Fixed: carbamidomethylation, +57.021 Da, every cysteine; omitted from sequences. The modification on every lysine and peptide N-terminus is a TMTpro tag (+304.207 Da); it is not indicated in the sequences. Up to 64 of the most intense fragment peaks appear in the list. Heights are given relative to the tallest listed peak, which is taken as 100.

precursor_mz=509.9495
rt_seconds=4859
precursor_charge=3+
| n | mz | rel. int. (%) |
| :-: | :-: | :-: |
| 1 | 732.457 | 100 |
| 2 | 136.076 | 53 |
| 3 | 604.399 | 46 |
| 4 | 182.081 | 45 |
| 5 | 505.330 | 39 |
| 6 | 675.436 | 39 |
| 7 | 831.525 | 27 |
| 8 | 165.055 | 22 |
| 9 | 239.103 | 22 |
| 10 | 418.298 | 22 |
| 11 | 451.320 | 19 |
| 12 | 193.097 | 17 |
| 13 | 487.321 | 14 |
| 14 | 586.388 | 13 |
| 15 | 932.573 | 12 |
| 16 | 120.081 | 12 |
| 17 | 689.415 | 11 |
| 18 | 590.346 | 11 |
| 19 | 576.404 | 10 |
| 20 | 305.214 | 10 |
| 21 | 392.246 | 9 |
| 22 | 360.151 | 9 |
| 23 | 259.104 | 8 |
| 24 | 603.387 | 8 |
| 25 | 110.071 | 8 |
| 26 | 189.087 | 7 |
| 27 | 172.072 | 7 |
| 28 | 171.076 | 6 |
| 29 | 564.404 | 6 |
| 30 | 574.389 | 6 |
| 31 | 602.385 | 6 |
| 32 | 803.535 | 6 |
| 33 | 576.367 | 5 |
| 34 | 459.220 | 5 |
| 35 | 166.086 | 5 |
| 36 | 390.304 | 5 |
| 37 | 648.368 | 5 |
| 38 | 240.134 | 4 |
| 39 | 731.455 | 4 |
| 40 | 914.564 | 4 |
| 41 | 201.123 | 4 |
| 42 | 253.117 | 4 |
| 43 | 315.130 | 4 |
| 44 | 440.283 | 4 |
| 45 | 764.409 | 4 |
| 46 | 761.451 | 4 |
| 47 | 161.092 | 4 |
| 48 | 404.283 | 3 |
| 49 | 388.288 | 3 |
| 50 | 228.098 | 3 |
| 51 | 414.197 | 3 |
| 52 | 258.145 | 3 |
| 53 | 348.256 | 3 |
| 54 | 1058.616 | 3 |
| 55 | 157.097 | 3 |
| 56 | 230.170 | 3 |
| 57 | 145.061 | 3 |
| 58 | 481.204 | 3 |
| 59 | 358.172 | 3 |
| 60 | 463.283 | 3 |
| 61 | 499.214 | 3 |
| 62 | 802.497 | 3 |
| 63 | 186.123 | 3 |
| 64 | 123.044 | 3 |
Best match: ISVAGVTSGNVGY
Estimated probability: 0.99
Mods: only the fixed ones
Elemental formula: C61[13C]7H111N15[15N]2O22
Precursor error: +0.1 ppm
Matched intensity: 71%
Source protein: Aspartate aminotransferase, mitochondrial (Got2, P00507)
Species: Rattus norvegicus
Neutral mass: 1526.827 Da
Residues the ladder does not order: S8-V11
Fragment ions:
* 182.081 = y1
* 239.103 = y2
* 418.298 = b1
* 505.330 = b2
* 604.399 = b3
* 675.436 = b4
* 732.457 = b5
* 831.525 = b6
* 932.573 = b7
* 487.321 = b2-H2O
* 586.388 = b3-H2O
* 914.564 = b7-H2O
* 1058.616 = b9-H2O
* 390.304 = a1
* 576.404 = a3
* 803.535 = a6
* 145.061 = SG internal
* 157.097 = GV internal
* 161.092 = TS-CO internal
* 171.076 = TS-H2O internal
* 172.072 = GN internal
* 189.087 = TS internal
* 201.123 = VT internal
* 240.134 = SVA-H2O internal
* 258.145 = SVA internal
* 259.104 = SGN internal
* 358.172 = SGNV internal
* 360.151 = TSGN internal
* 136.076 = Imm-Y
* 305.214 = whole tag

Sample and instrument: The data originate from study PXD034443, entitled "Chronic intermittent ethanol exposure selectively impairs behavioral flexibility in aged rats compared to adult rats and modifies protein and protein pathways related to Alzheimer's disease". Source species: Rattus norvegicus. Digestion: trypsin. Instrument = Q Exactive HF.